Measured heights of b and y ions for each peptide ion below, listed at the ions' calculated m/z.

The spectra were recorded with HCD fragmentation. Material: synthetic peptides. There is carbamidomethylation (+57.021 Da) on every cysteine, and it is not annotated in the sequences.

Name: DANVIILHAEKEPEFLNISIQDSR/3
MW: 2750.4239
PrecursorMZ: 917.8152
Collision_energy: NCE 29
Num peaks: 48
175.1190 50 y1
187.0713 140 b2
262.1510 729 y2
301.1143 709 b3
377.1779 80 y3
400.1827 779 b4
505.2365 180 y4
513.2667 400 b5
618.3206 190 y5
626.3508 210 b6
667.3591 60 b12(2+)
705.3526 999 y6
709.8674 200 y12(2+)
715.8856 20 b13(2+)
739.4349 60 b7
780.4069 40 b14(2+)
818.4366 380 y7
838.4361 40 y14(2+)
853.9410 70 b15(2+)
876.4938 100 b8
902.9574 50 y15(2+)
910.4831 80 b16(2+)
932.4796 719 y8
938.4760 90 y16(2+)
947.5309 90 b9
967.5045 70 b17(2+)
1007.0054 300 y17(2+)
1024.0466 50 b18(2+)
1045.5636 350 y9
1063.5475 180 y18(2+)
1067.5626 20 b19(2+)
1076.5735 130 b10
1120.0895 220 y19(2+)
1176.6316 230 y20(2+)
1192.6321 220 y10
1204.6685 50 b11
1226.1658 30 y21(2+)
1245.6473 20 b22(2+)
1321.6747 50 y11
1333.7111 90 b12
1418.7274 420 y12
1547.7700 90 y13
1559.8064 20 b14
1675.8650 30 y14
1706.8748 10 b15
1804.9076 30 y15
1819.9589 10 b16
1875.9447 20 y16

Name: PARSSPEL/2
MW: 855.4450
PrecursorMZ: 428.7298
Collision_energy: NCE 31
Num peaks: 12
132.1019 440 y1
169.0972 20 b2
250.1348 260 b5(2+)
298.6612 370 b6(2+)
325.1983 60 b3
358.1973 70 y3
363.1825 210 b7(2+)
412.2303 70 b4
499.2623 999 b5
688.3624 30 y6
725.3577 809 b7
759.3995 150 y7

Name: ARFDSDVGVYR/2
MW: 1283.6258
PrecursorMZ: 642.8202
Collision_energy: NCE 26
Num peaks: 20
175.1190 210 y1
228.1455 90 b2
338.1823 50 y2
375.2139 20 b3
424.6985 10 b8(2+)
474.2327 10 b9(2+)
490.2408 360 b4
494.2722 70 y4
529.2511 10 y9(2+)
593.3406 999 y5
607.3016 30 y10(2+)
692.2998 909 b6
708.3675 30 y6
791.3682 40 b7
795.3995 320 y7
848.3897 70 b8
910.4265 90 y8
947.4581 160 b9
1057.4949 190 y9
1110.5215 110 b10

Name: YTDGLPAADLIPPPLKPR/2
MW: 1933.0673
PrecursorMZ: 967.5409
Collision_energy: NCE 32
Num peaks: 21
175.1190 30 y1
265.1183 20 b2
272.1717 40 y2
380.1452 10 b3
400.2667 20 y3
437.1667 80 b4
550.2507 30 b5
610.4035 20 y5
692.9192 90 y13(2+)
707.4563 80 y6
804.5090 999 y7
835.4854 10 y16(2+)
904.4047 20 b9
917.5931 90 y8
1017.4888 30 b10
1030.6771 90 y9
1130.5729 20 b11
1145.7041 70 y10
1216.7412 70 y11
1287.7783 30 y12
1384.8311 460 y13

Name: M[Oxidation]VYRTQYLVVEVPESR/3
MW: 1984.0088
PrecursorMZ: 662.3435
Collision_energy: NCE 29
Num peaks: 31
175.1190 40 y1
244.6268 100 y4(2+)
247.1111 50 b2
262.1510 190 y2
294.1610 20 y5(2+)
391.1936 20 y3
398.1945 240 b6(2+)
408.2165 30 y7(2+)
410.1744 20 b3
479.7262 679 b7(2+)
488.2463 999 y4
536.2682 480 b8(2+)
566.2755 20 b4
585.8024 320 b9(2+)
587.3148 539 y5
635.3367 80 b10(2+)
667.3232 10 b5
699.8579 10 b11(2+)
716.3574 859 y6
795.3818 300 b6
815.4258 939 y7
869.9598 130 y14(2+)
914.4942 519 y8
919.4940 20 y15(2+)
958.4451 509 b7
1027.5782 80 y9
1071.5292 450 b8
1170.5975 280 b9
1190.6416 20 y10
1269.6660 30 b10
1398.7086 30 b11